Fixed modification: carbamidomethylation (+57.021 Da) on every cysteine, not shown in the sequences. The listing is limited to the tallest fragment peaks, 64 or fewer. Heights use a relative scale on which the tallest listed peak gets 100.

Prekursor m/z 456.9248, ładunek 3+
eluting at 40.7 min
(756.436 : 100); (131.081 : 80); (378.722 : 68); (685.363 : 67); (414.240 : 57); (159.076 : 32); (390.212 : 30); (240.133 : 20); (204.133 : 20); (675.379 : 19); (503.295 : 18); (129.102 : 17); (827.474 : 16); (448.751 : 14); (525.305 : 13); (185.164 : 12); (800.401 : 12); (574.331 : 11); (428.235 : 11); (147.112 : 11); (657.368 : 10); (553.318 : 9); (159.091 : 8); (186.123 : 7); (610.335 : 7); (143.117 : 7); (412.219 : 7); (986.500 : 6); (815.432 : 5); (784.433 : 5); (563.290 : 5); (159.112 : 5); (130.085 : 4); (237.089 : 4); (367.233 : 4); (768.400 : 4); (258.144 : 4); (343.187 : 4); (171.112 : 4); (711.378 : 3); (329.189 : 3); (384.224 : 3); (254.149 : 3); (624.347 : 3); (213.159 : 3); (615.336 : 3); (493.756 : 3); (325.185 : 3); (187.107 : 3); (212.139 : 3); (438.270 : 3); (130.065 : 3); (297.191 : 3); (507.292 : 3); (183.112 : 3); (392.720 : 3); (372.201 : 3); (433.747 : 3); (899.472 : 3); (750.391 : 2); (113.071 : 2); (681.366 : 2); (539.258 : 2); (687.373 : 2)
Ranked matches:
#1 LVGLSVGQMHVTK (good)
PTMs: none
Monoisotopic mass: 1367.7595 Da
Precursor mass error: -5.1 ppm
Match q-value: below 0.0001
Protein: Adhesion G protein-coupled receptor G3 (ADGRG3, Q86Y34)
Residues: 181-193
Protein's organism: Homo sapiens
Labelled peaks:
(756.436 : 100) = ?; (131.081 : 80) = ?; (378.722 : 68) = ?; (685.363 : 67) = ?; (414.240 : 57) = ?; (159.076 : 32) = ?; (390.212 : 30) = ?; (240.133 : 20) = ?; (204.133 : 20) = ?; (675.379 : 19) = ?; (503.295 : 18) = ?; (129.102 : 17) = y1-H2O; (827.474 : 16) = ?; (448.751 : 14) = ?; (525.305 : 13) = ?; (185.164 : 12) = a2; (800.401 : 12) = y7; (574.331 : 11) = ?; (428.235 : 11) = ?; (147.112 : 11) = y1; (657.368 : 10) = ?; (553.318 : 9) = ?; (159.091 : 8) = ?; (186.123 : 7) = ?; (610.335 : 7) = ?; (143.117 : 7) = ?; (412.219 : 7) = ?; (986.500 : 6) = y9; (815.432 : 5) = ?; (784.433 : 5) = ?; (563.290 : 5) = ?; (159.112 : 5) = ?; (130.085 : 4) = y1-NH3; (237.089 : 4) = ?; (367.233 : 4) = ?; (768.400 : 4) = ?; (258.144 : 4) = ?; (343.187 : 4) = ?; (171.112 : 4) = ?; (711.378 : 3) = ?; (329.189 : 3) = ?; (384.224 : 3) = ?; (254.149 : 3) = ?; (624.347 : 3) = ?; (213.159 : 3) = b2; (615.336 : 3) = y5; (493.756 : 3) = y9++; (325.185 : 3) = ?; (187.107 : 3) = ?; (212.139 : 3) = ?; (438.270 : 3) = ?; (130.065 : 3) = ?; (297.191 : 3) = ?; (507.292 : 3) = ?; (183.112 : 3) = ?; (392.720 : 3) = ?; (372.201 : 3) = y6++; (433.747 : 3) = ?; (899.472 : 3) = y8; (750.391 : 2) = ?; (113.071 : 2) = ?; (681.366 : 2) = ?; (539.258 : 2) = ?; (687.373 : 2) = ?

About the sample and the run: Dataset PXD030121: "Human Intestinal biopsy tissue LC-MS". Species sampled: Homo sapiens. The sample: material: colon biopsy tissue; clinical group: severe ulcerative colitis; treatment: none (no infliximab history). The peptides come from proteins digested with trypsin. The peptide ions were fragmented by HCD; the mass spectrometer was Orbitrap Exploris 480.